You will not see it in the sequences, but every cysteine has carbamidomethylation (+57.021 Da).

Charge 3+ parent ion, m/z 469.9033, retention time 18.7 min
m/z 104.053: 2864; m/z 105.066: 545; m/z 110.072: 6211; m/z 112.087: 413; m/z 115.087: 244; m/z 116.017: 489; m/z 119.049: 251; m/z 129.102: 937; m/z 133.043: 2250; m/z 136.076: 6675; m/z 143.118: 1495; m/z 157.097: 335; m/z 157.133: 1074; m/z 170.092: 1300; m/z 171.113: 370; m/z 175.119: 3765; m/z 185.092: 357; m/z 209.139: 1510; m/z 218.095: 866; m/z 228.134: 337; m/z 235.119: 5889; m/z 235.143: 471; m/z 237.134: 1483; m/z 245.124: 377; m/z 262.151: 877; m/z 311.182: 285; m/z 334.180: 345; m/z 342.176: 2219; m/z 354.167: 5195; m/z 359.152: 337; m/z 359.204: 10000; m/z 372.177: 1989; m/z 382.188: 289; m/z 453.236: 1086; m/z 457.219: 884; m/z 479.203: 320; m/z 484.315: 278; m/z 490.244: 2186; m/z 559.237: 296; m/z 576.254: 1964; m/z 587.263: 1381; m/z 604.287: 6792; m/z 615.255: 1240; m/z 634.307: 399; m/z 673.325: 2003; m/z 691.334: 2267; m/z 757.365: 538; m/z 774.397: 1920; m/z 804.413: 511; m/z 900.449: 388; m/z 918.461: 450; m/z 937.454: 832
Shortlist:
1) HPHVYGINMPSR (secure, 99%)
PTMs: none
Elemental formula: C62H94N20O16S
Theoretical neutral mass: 1406.6877 Da
Precursor mass error: +0.2 ppm
Intensity explained: 84%
Backbone bonds with an ion: 10 of 11
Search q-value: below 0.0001
Neutral mass: 1406.688 Da
Order taken from the database: H1-P2
Fragment ions: y1 at 175.119 | y2 at 262.151 | y3 at 359.204 | y4 at 490.244 | y5 at 604.287 | y7 at 774.397 | y8 at 937.454 | b2 at 235.119 | b3 at 372.177 | b5 at 634.307 | b6 at 691.334 | b7 at 804.413 | b8 at 918.461 | y2-NH3 at 245.124 | y3-NH3 at 342.176 | y5-NH3 at 587.263 | y7-NH3 at 757.365 | b3-H2O at 354.167 | b4-H2O at 453.236 | b6-H2O at 673.325 | b8-H2O at 900.449 | GI-CO internal at 143.118 | PS-CO internal at 157.097 | GI internal at 171.113 | PS internal at 185.092 | HV-CO internal at 209.139 | IN internal at 228.134 | HV internal at 237.134 | HVYG internal at 457.219 | immonium M at 104.053 | immonium H at 110.072 | immonium R-NH3 at 112.087 | immonium Y at 136.076

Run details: Source organism: Microbacterium sp. Digestion: trypsin. The spectra were recorded on Q Exactive HF.